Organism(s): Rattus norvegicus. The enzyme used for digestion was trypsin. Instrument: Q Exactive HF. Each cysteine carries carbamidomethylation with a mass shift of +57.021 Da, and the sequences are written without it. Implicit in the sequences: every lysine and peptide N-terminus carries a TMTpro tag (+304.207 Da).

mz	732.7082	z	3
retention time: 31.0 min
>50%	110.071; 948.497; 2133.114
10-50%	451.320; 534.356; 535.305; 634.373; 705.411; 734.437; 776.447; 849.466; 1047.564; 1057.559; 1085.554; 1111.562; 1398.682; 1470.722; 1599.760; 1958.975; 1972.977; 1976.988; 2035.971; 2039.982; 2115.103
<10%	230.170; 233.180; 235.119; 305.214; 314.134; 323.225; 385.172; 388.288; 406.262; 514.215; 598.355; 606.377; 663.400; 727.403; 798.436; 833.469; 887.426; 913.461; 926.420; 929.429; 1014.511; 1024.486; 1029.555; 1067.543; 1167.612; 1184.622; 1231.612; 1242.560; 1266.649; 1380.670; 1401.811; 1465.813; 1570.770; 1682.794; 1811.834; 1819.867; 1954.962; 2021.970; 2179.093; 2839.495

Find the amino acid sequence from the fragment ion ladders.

Neutral precursor mass: 2195.103 Da, from m/z 732.7082 at charge 3+.

y ladder, read from the C-terminal end, beginning with water plus a proton (19.018):
y1 451.320: +432.302 = K(+304.21)
y2 598.355: +147.035 = M(+15.99)
y3 727.403: +129.048 = E
y4 798.436: +71.033 = A
y5 913.461: +115.025 = D
y6 1014.511: +101.050 = T
y7 1111.562: +97.051 = P
Final y -> MH+: 1084.55 = unidentified residues

We read the b series from the N-terminus, starting from a proton (1.007):
b1 406.262: +405.255 = T with the terminal +304.21
b2 535.305: +129.043 = E
b3 634.373: +99.068 = V
b4 705.411: +71.038 = A
b5 776.447: +71.036 = A
b6 833.469: +57.022 = G
b7 948.497: +115.028 = D
b8 1085.554: +137.057 = H
b? 1398.682: +313.128 = unidentified residues

So the match is TEVAAGDHPTDAEM(ox)K, and its mass works out to 2195.103 Da.

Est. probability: 99%
Annotated peaks:
- immonium H, 110.071
- internal HP, 235.119
- whole tag, 305.214
- internal PTD, 314.134
- internal PTDA, 385.172
- b1, 406.262
- y1, 451.320
- internal PTDAE, 514.215
- y2-CH4SO, 534.356
- b2, 535.305
- y2, 598.355
- a3, 606.377
- b3, 634.373
- y3-CH4SO, 663.400
- b4, 705.411
- y3, 727.403
- y4-CH4SO, 734.437
- b5, 776.447
- y4, 798.436
- b6, 833.469
- y5-CH4SO, 849.466
- y14-NH3++, 887.426
- y5, 913.461
- b7, 948.497
- y6, 1014.511
- y7-CH4SO, 1047.564
- a8, 1057.559
- b8-H2O, 1067.543
- b8, 1085.554
- y7, 1111.562
- y8-CH4SO, 1184.622
- b11-H2O, 1380.670
- b11, 1398.682